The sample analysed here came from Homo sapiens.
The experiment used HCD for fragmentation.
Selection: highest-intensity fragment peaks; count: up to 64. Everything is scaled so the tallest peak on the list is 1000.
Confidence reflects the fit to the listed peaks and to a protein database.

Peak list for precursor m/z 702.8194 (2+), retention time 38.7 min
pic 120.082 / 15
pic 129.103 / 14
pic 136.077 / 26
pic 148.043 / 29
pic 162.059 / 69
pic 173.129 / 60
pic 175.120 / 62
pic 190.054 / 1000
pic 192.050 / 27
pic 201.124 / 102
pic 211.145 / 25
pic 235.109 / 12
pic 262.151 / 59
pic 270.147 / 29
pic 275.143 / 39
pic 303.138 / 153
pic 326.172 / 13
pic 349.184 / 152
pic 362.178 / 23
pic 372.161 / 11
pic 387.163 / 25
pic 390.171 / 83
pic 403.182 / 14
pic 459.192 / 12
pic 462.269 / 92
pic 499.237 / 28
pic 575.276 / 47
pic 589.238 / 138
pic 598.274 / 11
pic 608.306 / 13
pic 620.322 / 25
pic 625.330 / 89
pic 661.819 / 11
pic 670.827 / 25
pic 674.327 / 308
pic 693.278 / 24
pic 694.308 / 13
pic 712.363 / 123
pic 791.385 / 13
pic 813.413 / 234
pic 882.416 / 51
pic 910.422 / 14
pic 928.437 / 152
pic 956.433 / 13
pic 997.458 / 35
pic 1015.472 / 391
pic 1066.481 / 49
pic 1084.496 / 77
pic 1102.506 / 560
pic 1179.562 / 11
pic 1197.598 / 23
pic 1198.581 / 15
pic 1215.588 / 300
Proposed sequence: (+42.01)-M(+15.99)ISSDTSYLSSR (99%)
PTMs: acetylation on the N-terminus and oxidation on M1
Formula: C57H93N15O24S
Calculated mass: 1403.6239 Da
Precursor mass error: +0.3 ppm
Cleavages seen: 11 of 11
Protein match: 1-aminocyclopropane-1-carboxylate synthase-like protein 1 (ACCS, Q96QU6)
Observed mass: 1403.624 Da
Order not shown by the fragments: none
Ion assignments: 190.054 (b1) | 1102.506 (y10) | 1015.472 (y9) | 1215.588 (y11) | 813.413 (y7) | 303.138 (b2) | 928.437 (y8) | 349.184 (y3) | 712.363 (y6) | 201.124 (IS internal) | 462.269 (y4) | 625.330 (y5) | 390.171 (b3) | 1084.496 (y10-18) | 162.059 (a1) | 175.120 (y1) | 173.129 (IS-28 internal) | 262.151 (y2) | 275.143 (a2) | 997.458 (y9-18) | 499.237 (y9-18^2) | 136.077 (Imm-Y) | 670.827 (prec-64^2) | 693.278 (b6) | 362.178 (a3) | 910.422 (y8-18) | 403.182 (ISSD internal) | 326.172 (b3-64) | 694.308 (prec-17^2) | 459.192 (b4-18) | 372.161 (b3-18)